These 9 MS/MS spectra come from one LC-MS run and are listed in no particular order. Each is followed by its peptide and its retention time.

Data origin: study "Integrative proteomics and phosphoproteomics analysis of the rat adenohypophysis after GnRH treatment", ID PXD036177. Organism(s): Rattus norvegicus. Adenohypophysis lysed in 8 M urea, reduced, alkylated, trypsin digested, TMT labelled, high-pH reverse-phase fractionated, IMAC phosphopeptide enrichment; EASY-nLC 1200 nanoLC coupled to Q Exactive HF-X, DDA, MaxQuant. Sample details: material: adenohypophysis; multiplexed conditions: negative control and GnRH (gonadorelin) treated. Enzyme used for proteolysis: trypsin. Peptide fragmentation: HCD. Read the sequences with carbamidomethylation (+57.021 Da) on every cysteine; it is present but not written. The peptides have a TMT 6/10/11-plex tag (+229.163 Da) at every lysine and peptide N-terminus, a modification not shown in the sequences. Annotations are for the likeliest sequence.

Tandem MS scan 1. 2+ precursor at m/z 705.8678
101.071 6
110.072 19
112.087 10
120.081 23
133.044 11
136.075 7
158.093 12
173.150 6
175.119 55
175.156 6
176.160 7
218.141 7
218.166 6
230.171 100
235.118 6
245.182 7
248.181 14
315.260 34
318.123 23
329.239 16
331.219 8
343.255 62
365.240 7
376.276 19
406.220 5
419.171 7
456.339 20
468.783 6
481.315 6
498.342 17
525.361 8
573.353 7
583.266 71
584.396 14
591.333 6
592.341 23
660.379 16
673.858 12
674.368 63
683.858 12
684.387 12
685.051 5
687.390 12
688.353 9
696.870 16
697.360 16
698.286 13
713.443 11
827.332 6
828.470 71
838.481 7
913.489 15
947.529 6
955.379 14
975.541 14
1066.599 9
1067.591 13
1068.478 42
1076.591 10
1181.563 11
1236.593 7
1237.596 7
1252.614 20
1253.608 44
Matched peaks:
175.119 y1
583.266 y4
698.286 y5
827.332 y6
955.379 y7
1068.478 y8
343.255 b1
456.339 b2
584.396 b3
713.443 b4
828.470 b5
975.541 b6
1076.591 b7
1236.593 b8
158.093 y1-17
318.123 y2-17
419.171 y3-17
315.260 a1
696.870 precursor-18^2
697.360 precursor-17^2
101.071 immonium Q
112.087 immonium R-17
120.081 immonium F
133.044 immonium C(cam)
230.171 whole tag
1237.596 b8 isotope
Candidates:
1) ILQEDFTCR (confidence 99%)
Another precursor seems to contribute: TLENPEPLLR (2+, m/z 705.91): y4 498.342, b4 687.390, y7 838.481, b6 913.489
Elution time: 37.9 minutes

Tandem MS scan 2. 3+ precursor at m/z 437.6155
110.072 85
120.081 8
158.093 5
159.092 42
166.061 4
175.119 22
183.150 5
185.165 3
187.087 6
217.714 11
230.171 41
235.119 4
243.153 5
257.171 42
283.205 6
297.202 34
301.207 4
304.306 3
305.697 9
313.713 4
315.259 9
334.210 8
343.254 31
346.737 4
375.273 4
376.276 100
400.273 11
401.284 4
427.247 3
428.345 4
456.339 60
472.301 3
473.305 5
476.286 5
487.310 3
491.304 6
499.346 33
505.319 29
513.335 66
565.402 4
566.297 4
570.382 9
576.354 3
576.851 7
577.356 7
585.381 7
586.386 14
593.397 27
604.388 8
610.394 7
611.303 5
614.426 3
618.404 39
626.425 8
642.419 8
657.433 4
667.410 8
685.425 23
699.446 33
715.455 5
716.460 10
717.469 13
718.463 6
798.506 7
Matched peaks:
376.276 y1
513.335 y2
257.171 y2^2
626.425 y3
313.713 y3^2
301.207 b1
400.273 b2
499.346 b3
685.425 b4
798.506 b5
667.410 b4-18
657.433 a4
110.072 immonium H
159.092 immonium W
230.171 whole tag
Candidates:
1) AVVWLHK (confidence 90%)
Elution time: 37.5 minutes

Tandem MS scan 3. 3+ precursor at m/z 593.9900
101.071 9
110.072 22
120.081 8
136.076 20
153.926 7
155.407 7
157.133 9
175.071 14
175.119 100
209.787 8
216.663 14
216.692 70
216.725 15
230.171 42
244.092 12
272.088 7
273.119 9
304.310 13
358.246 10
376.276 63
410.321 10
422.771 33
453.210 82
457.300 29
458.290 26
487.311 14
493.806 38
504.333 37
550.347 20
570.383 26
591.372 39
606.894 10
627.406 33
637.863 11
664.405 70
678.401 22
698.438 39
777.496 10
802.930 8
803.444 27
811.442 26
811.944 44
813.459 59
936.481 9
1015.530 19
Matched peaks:
376.276 y1
504.333 y2
591.372 y3
678.401 y4
457.300 b2
570.383 b3
627.406 b4
698.438 b5
813.459 b6
1015.530 b8
487.311 y2-17
244.092 int(GAD)
101.071 immonium Q
230.171 whole tag
Candidates:
1) LNLGADSDSSSQK (confidence 99%)
Elution time: 30.7 minutes

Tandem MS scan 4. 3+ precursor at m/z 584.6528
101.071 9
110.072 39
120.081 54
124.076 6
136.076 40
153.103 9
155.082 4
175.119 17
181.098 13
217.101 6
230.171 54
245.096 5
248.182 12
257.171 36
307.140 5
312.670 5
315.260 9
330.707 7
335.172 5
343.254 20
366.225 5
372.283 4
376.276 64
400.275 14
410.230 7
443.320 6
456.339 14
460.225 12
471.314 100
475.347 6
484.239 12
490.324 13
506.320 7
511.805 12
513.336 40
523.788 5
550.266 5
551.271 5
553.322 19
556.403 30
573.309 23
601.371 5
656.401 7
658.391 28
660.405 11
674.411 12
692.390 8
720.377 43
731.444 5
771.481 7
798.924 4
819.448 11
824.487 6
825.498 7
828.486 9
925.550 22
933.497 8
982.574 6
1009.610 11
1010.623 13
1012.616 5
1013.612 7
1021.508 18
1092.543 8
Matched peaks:
376.276 y1
513.336 y2
257.171 y2^2
660.405 y3
330.707 y3^2
731.444 y4
366.225 y4^2
933.497 y6
460.225 b2
573.309 b3
720.377 b4
819.448 b5
1021.508 b7
1092.543 b8
110.072 immonium H
120.081 immonium F
230.171 whole tag
Candidates:
1) DDLFVSDAFHK (confidence 99%)
Elution time: 44.4 minutes

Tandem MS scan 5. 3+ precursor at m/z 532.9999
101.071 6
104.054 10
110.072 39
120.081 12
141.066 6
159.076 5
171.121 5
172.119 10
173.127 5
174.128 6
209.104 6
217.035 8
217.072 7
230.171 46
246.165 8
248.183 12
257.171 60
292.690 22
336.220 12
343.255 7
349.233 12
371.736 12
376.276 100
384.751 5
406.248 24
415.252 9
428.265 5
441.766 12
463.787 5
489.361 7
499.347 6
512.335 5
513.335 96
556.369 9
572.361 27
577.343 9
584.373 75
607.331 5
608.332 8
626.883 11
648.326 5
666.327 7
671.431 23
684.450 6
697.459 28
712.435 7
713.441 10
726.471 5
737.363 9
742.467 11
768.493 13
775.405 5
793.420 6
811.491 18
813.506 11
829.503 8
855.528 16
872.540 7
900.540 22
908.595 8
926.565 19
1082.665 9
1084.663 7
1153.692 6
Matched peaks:
376.276 y1
336.220 y4^2
742.467 y5
371.736 y5^2
829.503 y6
415.252 y6^2
463.787 y7^2
1153.692 y9
577.343 y9^2
343.255 b1
671.431 b4
768.493 b5
855.528 b6
926.565 b7
811.491 y6-18
406.248 y6-18^2
230.171 whole tag
Candidates:
1) LTLNPSATPPK (confidence 90%)
Elution time: 43.9 minutes

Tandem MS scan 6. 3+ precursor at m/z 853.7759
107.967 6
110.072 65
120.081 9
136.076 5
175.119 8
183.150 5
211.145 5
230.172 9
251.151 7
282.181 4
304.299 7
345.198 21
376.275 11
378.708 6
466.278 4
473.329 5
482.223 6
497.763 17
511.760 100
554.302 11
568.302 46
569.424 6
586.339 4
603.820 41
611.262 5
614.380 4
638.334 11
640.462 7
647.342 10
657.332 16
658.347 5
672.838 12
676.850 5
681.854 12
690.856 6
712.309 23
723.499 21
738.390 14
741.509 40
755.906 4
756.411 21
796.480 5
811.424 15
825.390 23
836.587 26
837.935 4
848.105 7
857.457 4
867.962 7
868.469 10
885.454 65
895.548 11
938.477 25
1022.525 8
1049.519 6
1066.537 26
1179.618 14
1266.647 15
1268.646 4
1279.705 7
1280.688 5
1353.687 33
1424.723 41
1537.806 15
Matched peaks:
175.119 y1
482.223 y3
611.262 y4
712.309 y5
825.390 y6
938.477 y7
1066.537 y8
1179.618 y9
1266.647 y10
1353.687 y11
1424.723 y12
1537.806 y13
837.935 y14^2
345.198 b1
756.411 b5
885.454 b6
511.760 b7^2
568.302 b8^2
603.820 b9^2
647.342 b10^2
690.856 b11^2
811.424 b13^2
867.962 b14^2
1049.519 y8-17
638.334 b10-18^2
681.854 b11-18^2
857.457 a6
848.105 precursor-17^3
251.151 int(HL)
110.072 immonium H
120.081 immonium F
230.172 whole tag
868.469 b14^2 isotope
Candidates:
1) DPSQVEHLASSLQLITECFR (confidence 99%)
Another precursor seems to contribute: LQDPLVPIAAPMPPSIPQSNLETPPLPPPR (4+, m/z 853.73): y4 466.278, b3 586.339, b5 796.480, b6 895.548
Elution time: 52.9 minutes

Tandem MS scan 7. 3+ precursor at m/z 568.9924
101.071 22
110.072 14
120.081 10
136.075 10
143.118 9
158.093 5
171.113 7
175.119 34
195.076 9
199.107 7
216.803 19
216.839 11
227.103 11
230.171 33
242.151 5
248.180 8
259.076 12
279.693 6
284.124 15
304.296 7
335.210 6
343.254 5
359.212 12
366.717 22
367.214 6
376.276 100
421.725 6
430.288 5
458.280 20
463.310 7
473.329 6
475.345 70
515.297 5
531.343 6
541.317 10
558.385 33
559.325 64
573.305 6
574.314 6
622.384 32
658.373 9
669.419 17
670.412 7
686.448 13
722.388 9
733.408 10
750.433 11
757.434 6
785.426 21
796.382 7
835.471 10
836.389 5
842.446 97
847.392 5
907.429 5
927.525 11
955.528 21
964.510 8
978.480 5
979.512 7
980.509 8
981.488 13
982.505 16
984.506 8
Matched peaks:
376.276 y1
475.345 y2
622.384 y3
750.433 y4
359.212 b1
458.280 b2
559.325 b3
785.426 b5
842.446 b6
955.528 b7
558.385 y3-64
733.408 y4-17
367.214 y4-17^2
541.317 b3-18
430.288 a2
531.343 a3
757.434 a5
143.118 int(GL-28)
171.113 int(GL)
199.107 int(TP)
227.103 int(PE)
242.151 int(LQ)
284.124 int(PEG)
101.071 immonium Q
230.171 whole tag
Candidates:
1) EVTPEGLQM(+15.99)VK (confidence 99%)
Elution time: 34.9 minutes

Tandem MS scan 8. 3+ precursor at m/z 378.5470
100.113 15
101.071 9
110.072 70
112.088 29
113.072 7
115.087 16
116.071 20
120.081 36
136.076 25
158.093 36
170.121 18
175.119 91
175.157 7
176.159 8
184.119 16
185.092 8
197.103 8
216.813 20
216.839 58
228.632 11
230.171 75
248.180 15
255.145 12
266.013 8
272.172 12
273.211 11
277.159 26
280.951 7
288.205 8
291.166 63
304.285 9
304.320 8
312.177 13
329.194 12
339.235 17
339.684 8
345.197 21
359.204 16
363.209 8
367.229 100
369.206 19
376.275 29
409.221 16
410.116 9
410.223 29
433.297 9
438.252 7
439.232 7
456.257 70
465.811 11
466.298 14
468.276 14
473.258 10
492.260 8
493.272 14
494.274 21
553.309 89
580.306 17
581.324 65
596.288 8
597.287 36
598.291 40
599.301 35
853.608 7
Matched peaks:
175.119 y1
272.172 y2
359.204 y3
456.257 y4
228.632 y4^2
553.309 y5
277.159 y5^2
367.229 b1
184.119 b1^2
466.298 b2
581.324 b3
291.166 b3^2
158.093 y1-17
255.145 y2-17
439.232 y4-17
339.235 a1
185.092 int(PS)
110.072 immonium H
112.088 immonium R-17
230.171 whole tag
Candidates:
1) HVDPPSPR (confidence 99%)
Elution time: 12.6 minutes

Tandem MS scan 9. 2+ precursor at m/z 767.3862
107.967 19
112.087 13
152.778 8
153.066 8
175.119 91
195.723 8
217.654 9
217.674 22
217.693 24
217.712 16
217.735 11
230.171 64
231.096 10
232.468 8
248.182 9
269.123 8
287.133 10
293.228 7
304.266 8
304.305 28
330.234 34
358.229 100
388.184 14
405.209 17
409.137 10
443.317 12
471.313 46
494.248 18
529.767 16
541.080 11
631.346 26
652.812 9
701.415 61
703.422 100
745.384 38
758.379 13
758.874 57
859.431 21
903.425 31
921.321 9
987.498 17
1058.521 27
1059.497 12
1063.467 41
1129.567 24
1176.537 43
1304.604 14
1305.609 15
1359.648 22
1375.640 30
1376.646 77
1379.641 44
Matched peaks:
175.119 y1
405.209 y3
903.425 y9
1063.467 y10
1176.537 y11
358.229 b1
471.313 b2
631.346 b3
745.384 b5
859.431 b6
987.498 b7
1058.521 b8
1129.567 b9
1359.648 b11
287.133 y2-17
388.184 y3-17
330.234 a1
443.317 a2
758.379 precursor-18^2
758.874 precursor-17^2
231.096 int(TE)
112.087 immonium R-17
230.171 whole tag
Candidates:
1) QLCGGNQAATER (confidence 99%)
Elution time: 13.7 minutes